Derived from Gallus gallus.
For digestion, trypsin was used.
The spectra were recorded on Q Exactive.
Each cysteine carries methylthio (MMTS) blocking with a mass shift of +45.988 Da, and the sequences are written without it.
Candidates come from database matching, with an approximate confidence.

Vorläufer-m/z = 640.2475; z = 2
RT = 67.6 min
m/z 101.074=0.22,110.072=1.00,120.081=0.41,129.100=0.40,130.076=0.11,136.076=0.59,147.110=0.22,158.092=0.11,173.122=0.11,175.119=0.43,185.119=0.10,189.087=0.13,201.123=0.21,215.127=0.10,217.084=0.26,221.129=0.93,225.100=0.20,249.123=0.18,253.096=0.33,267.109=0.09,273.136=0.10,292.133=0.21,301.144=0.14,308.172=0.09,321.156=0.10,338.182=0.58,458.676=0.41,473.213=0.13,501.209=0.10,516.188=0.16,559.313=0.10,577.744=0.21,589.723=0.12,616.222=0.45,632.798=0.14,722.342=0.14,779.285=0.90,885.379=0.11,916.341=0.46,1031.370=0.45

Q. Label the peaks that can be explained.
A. 110.072 imm. H; 120.081 imm. F; 136.076 imm. Y; 158.092 y1-NH3; 175.119 y1; 221.129 a2; 249.123 b2; 321.156 y2-NH3; 338.182 y2; 458.676 y6 2+; 473.213 a4; 501.209 b4; 516.188 y7 2+; 589.723 y8 2+; 616.222 y4; 779.285 y5; 916.341 y6; 1031.370 y7

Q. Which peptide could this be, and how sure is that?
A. TFDHYCEYR, 99%

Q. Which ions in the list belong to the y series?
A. y1, y2, y4, y5, y6, y7 and y8.

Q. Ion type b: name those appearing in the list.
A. b2 and b4.

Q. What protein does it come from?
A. Dynein heavy chain, cytosolic (DYNC1H1, F1NKL4), residues 2640 to 2648.